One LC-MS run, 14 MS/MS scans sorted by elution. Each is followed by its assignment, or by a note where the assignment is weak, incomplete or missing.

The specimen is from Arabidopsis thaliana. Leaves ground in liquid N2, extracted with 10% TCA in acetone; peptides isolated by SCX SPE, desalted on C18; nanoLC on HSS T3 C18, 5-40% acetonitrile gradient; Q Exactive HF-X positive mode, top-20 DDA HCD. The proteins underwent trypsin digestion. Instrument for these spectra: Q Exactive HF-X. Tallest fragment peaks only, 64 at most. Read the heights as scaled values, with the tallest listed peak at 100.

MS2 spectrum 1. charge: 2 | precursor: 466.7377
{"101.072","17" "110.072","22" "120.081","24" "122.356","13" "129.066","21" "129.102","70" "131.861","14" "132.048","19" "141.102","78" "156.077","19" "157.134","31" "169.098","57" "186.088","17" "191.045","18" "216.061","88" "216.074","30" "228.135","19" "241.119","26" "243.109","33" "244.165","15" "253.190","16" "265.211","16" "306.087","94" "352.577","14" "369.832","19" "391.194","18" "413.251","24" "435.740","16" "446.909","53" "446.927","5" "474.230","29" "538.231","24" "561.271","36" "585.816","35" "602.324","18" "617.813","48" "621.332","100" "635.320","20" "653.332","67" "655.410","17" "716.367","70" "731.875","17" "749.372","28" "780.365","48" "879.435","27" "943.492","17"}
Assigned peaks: y5 (602.324), y7 (716.367), a1 (101.072)
Best match: QSGGSDKPR isolated at M+1 (0.40)
Precursor neutral mass: 931.461 Da (M+1 peak)

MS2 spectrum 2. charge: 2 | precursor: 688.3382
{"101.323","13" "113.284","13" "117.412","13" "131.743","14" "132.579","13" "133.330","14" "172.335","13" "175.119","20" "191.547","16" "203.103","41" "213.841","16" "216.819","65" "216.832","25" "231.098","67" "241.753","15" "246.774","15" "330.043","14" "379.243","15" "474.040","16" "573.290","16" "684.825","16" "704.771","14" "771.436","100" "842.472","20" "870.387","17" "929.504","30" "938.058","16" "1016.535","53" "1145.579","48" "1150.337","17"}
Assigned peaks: y1 (175.119), y6 (771.436), y7 (842.472), y8 (929.504), y9 (1016.535), y10 (1145.579), y10(2+) (573.290), b2 (231.098), a2 (203.103)
Best match: TEESSAPEIKER (0.99)
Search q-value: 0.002
Precursor neutral mass: 1374.662 Da
Cleavage: one end was not made by the enzyme
Order not shown by the fragments: T1-E2, P7-E11

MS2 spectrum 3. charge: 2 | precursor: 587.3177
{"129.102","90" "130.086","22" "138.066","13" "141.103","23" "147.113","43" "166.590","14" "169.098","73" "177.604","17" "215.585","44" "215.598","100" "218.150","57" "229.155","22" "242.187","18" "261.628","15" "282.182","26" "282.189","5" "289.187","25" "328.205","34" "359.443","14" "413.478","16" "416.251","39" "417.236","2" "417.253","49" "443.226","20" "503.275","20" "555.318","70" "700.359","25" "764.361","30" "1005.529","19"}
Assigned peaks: y1 (147.113), y2 (218.150), y3 (289.187), y7 (764.361), b2 (169.098), b3 (282.182), b8(2+) (443.226), y1-H2O (129.102), y1-NH3 (130.086), y7-CH4SO (700.359), a2 (141.103), prec-CH4SO(2+) (555.318)
Best match: PALKNM(ox)VDAAK (0.99)
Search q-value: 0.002
Precursor neutral mass: 1172.621 Da
Order not shown by the fragments: P1-A2, N5-D8

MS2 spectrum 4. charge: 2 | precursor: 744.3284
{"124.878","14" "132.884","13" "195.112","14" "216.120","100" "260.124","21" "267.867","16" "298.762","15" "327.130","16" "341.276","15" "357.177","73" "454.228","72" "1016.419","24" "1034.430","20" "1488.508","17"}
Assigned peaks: y3 (260.124), y4 (357.177), y5 (454.228), b10 (1034.430), b10-H2O (1016.419), internal PP (195.112)
Best match: DKSDSDDATVPPPSG (0.60)
Precursor neutral mass: 1486.642 Da

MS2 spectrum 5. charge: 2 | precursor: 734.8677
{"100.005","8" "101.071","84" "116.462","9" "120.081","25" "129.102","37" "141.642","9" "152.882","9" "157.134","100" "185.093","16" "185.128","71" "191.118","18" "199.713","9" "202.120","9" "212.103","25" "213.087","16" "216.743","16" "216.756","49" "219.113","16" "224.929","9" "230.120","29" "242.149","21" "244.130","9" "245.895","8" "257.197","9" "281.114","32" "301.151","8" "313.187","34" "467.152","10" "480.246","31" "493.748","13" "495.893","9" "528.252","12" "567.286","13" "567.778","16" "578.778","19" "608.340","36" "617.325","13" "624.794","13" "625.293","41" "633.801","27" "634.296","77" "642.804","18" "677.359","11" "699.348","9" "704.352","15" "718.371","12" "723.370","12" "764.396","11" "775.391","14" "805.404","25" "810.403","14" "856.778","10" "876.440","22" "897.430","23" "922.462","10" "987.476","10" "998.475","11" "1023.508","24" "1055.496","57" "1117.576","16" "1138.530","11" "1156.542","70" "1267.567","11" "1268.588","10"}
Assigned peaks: y6 (634.296), y1-H2O (129.102), imm F (120.081)
Best match: KTAFWEAEGETAK isolated at M+1 (0.45); YGTAGTLTSDVEVR (0.20)
The fragments do not clearly separate these candidates.
Precursor neutral mass: 1467.721 Da (M+1 peak)

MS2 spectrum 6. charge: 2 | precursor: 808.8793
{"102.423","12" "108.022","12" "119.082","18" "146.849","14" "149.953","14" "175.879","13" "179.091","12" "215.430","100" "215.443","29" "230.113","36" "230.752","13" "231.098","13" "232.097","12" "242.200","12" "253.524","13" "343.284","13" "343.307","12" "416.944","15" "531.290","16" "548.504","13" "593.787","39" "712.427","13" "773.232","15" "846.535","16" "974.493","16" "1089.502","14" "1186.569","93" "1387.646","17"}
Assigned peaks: y4 (531.290), y8 (974.493), y10 (1186.569), y10(2+) (593.787), y12 (1387.646), b2 (230.113)
Best match: TQSNPN(deam)EQSVELNR (0.85)
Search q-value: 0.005
Precursor neutral mass: 1615.744 Da
Order not shown by the fragments: T1-Q2, S3-N4, P5-N6, E7-V10, E11-R14

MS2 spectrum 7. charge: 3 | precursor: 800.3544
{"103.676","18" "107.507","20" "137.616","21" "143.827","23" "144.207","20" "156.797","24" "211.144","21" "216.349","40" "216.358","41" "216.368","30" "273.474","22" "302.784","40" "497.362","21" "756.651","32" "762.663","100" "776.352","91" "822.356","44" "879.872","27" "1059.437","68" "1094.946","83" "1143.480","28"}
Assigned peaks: y7 (776.352), y15(2+) (822.356), y16(2+) (879.872), y19(2+) (1059.437), y20(2+) (1094.946), y21(2+) (1143.480), b2 (211.144)
Best match: IPATEEDFDSESSSKPNRSESS (0.90)
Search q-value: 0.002
Precursor neutral mass: 2398.041 Da
Cleavage: one end was not made by the enzyme
Order not shown by the fragments: T4-E6, F8-K15, P16-S22

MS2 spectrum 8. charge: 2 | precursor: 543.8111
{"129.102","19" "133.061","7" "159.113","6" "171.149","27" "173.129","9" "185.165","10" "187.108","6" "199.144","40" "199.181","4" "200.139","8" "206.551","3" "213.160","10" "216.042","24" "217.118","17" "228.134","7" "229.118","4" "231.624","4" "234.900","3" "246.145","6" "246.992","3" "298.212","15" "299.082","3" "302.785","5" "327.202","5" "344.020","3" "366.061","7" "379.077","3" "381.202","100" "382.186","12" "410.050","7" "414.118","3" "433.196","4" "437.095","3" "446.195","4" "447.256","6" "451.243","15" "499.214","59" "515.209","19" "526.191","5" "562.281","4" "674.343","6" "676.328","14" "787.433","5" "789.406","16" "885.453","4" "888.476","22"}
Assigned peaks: y2 (246.145), y6 (676.328), y7 (789.406), y8 (888.476), b2 (199.144), b3 (298.212), y2-H2O (228.134), y2-NH3 (229.118), a2 (171.149)
Best match: VVVLTAEEVQ (0.25)
Precursor neutral mass: 1085.608 Da

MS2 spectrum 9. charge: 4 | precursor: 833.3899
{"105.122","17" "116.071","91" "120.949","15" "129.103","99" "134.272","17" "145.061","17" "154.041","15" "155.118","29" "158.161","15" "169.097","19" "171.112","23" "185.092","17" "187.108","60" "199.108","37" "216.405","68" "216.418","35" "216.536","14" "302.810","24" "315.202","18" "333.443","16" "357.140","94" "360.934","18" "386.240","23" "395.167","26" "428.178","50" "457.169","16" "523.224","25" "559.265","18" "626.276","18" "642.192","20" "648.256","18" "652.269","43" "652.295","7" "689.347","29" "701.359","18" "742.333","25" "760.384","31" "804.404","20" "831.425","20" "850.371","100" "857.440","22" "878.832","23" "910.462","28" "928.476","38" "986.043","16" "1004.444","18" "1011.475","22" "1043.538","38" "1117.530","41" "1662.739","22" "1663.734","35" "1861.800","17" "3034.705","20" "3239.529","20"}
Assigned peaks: y1 (116.071), y2 (187.108), y3 (315.202), y4 (386.240), y8 (804.404), y11 (1043.538), b4 (395.167), b5 (523.224), b6 (652.269), b8 (850.371), b10 (1004.444), b11 (1117.530), b11(2+) (559.265), b18 (1662.739), y2-H2O (169.097), y9-H2O (857.440), y10-H2O (928.476), internal PSGD (357.140), internal PSGDA (428.178), b18+i (1663.734)
Best match: AEGHQEPTPGLGGGSTDAPTPSGDAPAATTTDAKAP (0.90)
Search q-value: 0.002
Precursor neutral mass: 3329.530 Da
Cleavage: one end was not made by the enzyme
Order not shown by the fragments: A1-H4, P7-T8, P9-G10, G12-A18, P19-A25, P26-A28, T29-D32

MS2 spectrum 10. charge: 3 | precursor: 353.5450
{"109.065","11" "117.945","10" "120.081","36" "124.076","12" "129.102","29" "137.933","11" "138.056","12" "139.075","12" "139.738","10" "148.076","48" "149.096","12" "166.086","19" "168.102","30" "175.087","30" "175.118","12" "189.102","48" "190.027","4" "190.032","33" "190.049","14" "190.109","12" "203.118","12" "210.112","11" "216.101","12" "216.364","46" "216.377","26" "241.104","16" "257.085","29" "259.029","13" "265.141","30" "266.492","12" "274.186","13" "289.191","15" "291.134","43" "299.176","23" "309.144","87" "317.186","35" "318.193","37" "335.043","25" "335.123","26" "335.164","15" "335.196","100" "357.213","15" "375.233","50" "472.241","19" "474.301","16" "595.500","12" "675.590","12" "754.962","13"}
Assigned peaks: y1 (175.118), y2 (274.186), y3 (375.233), y4 (474.301), b3 (357.213), b4 (472.241)
Best match: KIDDIVTVR (0.90)
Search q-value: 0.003
Precursor neutral mass: 1057.613 Da
Cleavage: one end was not made by the enzyme
Order not shown by the fragments: K1-D3

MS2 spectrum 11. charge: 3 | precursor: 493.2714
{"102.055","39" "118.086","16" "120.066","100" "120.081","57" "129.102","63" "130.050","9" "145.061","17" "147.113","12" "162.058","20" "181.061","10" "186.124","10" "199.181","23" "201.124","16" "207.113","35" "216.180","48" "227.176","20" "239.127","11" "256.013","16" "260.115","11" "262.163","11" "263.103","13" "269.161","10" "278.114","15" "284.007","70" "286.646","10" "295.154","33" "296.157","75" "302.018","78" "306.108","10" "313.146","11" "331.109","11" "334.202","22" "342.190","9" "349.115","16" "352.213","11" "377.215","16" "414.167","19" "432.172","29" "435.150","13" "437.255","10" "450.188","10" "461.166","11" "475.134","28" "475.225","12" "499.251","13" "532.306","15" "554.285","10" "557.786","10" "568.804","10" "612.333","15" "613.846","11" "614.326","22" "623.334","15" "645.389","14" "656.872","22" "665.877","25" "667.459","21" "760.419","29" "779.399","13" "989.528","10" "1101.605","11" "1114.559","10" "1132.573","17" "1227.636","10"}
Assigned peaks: no assignments
Best match: not identified
Precursor neutral mass: 1476.792 Da

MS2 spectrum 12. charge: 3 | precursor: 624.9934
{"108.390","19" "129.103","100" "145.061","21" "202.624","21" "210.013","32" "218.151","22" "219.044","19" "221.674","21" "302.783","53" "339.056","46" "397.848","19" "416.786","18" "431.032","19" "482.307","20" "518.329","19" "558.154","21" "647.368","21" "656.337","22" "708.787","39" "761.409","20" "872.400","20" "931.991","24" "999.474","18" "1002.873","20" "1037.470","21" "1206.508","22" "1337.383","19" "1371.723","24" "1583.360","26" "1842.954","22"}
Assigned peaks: y2 (218.151), y1-H2O (129.103)
Best match: KTGSSLSEKTIM(ox)EFVAK isolated at M+1 (0.60)
Precursor neutral mass: 1871.958 Da (M+1 peak)

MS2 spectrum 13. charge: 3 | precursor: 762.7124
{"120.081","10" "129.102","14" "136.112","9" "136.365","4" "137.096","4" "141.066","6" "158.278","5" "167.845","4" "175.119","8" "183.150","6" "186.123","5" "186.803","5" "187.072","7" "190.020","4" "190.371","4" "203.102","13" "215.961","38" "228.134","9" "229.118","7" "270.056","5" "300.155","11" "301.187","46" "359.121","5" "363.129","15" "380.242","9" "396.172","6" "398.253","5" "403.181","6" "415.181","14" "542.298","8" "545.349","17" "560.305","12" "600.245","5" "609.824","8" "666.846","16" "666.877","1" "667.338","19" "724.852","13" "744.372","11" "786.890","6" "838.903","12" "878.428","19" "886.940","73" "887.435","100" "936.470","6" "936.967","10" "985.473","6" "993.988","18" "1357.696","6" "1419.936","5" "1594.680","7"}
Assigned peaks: y1 (175.119), y4 (545.349), y10(2+) (609.824), y11(2+) (667.338), y12(2+) (724.852), y14(2+) (838.903), y15(2+) (887.435), y16(2+) (936.967), y17(2+) (993.988), b2 (187.072), b3 (300.155), y15-H2O(2+) (878.428), y17-NH3(2+) (985.473), internal DN(deam)Q (359.121)
Best match: ADLNVPLDDN(deam)QTITDDTRIR (0.85); ADLNVPLDDNQ(deam)TITDDTRIR (0.10)
The peaks do not settle the modification site.
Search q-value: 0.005
Precursor neutral mass: 2285.115 Da
Order not shown by the fragments: A1-D2, L7-D8, Q11-D16, T17-I19

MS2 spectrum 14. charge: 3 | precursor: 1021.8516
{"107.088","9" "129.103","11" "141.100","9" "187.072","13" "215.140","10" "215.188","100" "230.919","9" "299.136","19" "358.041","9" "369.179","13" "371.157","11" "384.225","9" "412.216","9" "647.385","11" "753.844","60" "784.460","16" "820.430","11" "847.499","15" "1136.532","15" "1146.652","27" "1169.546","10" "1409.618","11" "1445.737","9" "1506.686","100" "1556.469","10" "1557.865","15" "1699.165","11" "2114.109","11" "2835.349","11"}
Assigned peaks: y13 (1506.686), y13(2+) (753.844), b2 (215.140), b7 (784.460), b14 (1557.865), y1-H2O (129.103)
Best match: ITDLDLLTGLRQFADNEELQSEWASAK (0.35)
Precursor neutral mass: 3062.533 Da